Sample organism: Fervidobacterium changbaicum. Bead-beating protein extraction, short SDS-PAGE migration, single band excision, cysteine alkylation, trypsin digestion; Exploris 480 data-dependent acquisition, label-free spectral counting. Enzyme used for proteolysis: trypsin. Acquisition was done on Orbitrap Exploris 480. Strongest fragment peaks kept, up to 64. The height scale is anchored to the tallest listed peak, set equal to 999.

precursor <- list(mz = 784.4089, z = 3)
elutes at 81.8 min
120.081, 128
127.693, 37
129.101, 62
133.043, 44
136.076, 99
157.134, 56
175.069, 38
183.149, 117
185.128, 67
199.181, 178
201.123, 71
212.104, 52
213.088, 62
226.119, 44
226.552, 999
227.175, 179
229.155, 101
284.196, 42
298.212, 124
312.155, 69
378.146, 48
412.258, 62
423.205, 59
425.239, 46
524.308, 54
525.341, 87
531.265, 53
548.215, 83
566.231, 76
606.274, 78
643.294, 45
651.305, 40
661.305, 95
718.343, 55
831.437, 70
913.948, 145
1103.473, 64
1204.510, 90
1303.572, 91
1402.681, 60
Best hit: ILALNPDVLVVTGDHSTPC[Carbamidomethyl]AMK
Estimated confidence: 90%
PTMs: carbamidomethylation on C19
Formula: C102H171N27O32S2
Error: +1.0 ppm
Cleavages seen: 7 of 21
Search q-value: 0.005
Organism: Fervidobacterium changbaicum
Neutral mass: 2350.205 Da
Annotation: b2 (227.175); a2 (199.181); y17^2+ (913.948); b3 (298.212); y12 (1303.572); y11 (1204.510); b5 (525.341); y5 (606.274); internal-PDV (312.155); y10 (1103.473); internal-LALN (412.258); y1-H2O (129.101); internal-PDVLV (524.308); internal-PDVL (425.239); y12-H2O^2+ (643.294); imm. C(cam) (133.043)